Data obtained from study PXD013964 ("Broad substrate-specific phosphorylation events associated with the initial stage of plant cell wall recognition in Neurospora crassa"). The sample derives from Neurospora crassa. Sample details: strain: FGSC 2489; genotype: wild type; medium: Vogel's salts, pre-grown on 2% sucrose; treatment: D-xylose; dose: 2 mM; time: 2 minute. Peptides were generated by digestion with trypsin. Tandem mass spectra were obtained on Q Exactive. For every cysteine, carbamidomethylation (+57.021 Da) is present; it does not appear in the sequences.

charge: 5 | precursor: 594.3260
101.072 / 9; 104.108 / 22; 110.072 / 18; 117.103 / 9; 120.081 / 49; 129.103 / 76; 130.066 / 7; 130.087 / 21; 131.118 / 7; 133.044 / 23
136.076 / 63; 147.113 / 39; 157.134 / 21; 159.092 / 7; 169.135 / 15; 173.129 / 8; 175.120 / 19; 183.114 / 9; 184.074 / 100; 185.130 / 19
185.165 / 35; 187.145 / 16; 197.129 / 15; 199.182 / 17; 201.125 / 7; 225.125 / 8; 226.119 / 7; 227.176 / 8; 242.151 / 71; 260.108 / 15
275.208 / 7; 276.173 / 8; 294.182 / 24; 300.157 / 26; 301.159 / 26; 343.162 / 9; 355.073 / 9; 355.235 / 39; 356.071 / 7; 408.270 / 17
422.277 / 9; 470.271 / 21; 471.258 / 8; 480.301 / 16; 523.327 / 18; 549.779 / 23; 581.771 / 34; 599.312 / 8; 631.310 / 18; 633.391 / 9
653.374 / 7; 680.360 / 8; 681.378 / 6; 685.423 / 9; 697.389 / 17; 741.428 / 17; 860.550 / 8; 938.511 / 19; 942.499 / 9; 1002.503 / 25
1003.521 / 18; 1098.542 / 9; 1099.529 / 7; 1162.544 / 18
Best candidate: IQLIDNLLDKVNTLIVCGGM[Oxidation]AFTFKK (90%)
Mods: oxidation on M20
Error: -1.2 ppm
Backbone bonds with an ion: 11 of 25
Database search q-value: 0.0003
Source protein: Phosphoglycerate kinase (pgk-1, P38667)
Residues: 221-246
Observed mass: 2966.594 Da
Residues whose order the peaks leave open: I1-Q2, I4-N6, L7-I15, G18-M20, A21-F22
Assignments: 101.07 = Q immonium | 120.08 = F immonium | 129.10 = y1-18 | 130.09 = y1-17 | 133.04 = C(cam) immonium | 147.11 = y1 | 225.13 = b2-17 | 242.15 = b2 | 275.21 = y2 | 343.16 = IDN internal | 355.24 = b3 | 422.28 = y3 | 523.33 = y4 | 581.77 = y10^2 | 599.31 = y11-64^2 | 631.31 = y11^2 | 653.37 = y5-17 | 680.36 = b6-17 | 697.39 = b6 | 741.43 = y6 | 938.51 = y9-64 | 1002.50 = y9 | 1098.54 = y10-64 | 1162.54 = y10